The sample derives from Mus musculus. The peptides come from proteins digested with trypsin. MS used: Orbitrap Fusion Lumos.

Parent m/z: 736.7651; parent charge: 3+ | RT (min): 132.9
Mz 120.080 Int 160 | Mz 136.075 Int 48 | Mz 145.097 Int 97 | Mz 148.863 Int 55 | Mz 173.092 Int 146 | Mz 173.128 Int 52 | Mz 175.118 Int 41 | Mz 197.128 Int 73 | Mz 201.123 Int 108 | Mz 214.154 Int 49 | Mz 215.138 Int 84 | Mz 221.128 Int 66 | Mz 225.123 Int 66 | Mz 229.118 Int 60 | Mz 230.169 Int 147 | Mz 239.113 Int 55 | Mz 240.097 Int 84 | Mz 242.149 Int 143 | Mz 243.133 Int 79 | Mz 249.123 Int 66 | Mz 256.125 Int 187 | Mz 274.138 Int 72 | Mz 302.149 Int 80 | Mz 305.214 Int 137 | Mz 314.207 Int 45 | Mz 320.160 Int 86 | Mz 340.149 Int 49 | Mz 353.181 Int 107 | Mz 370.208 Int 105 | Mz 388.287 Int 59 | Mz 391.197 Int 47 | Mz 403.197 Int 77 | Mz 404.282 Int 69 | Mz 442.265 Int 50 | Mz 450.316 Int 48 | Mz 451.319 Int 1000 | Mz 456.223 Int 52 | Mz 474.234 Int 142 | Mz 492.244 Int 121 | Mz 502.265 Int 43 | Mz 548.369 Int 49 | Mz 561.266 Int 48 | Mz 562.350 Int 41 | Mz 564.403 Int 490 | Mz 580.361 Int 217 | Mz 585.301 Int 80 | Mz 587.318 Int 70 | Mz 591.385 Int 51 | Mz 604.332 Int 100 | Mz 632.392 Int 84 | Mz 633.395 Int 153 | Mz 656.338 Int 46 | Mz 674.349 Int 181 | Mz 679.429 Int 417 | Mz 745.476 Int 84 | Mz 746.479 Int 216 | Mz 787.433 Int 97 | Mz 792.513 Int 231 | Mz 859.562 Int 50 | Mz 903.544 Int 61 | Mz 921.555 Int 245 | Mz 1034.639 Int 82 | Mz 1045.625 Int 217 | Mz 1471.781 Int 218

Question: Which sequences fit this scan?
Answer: {"TATFAISILQQIELDLK(tmtpro)": 0.99}

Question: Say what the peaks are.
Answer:
451.319,y1
564.403,y2
679.429,y3
792.513,y4
921.555,y5
1034.639,y6
173.092,b2
274.138,b3
492.244,b5
903.544,y5-H2O
256.125,b3-H2O
403.197,b4-H2O
474.234,b5-H2O
587.318,b6-H2O
674.349,b7-H2O
787.433,b8-H2O
145.097,a2
173.128,internal IS-CO
201.123,internal IS
214.154,internal LQ-CO
215.138,internal IE-CO
221.128,internal TF-CO
225.123,internal IE-H2O
229.118,internal LD
242.149,internal LQ
243.133,internal IE
249.123,internal TF
302.149,internal ATF-H2O
314.207,internal ISI
320.160,internal ATF
370.208,internal LQQ
391.197,internal ATFA
442.265,internal SILQ
120.080,Imm-F
305.214,intact tag

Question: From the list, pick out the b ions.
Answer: b2, b3 and b5.

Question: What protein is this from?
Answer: Eukaryotic initiation factor 4A-I (Eif4a1, P60843), residues 83 to 99.

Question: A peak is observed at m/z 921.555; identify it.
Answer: The peak at m/z 921.555 belongs to y5, i.e. the last 5 residues (ELDLK), charge 1+.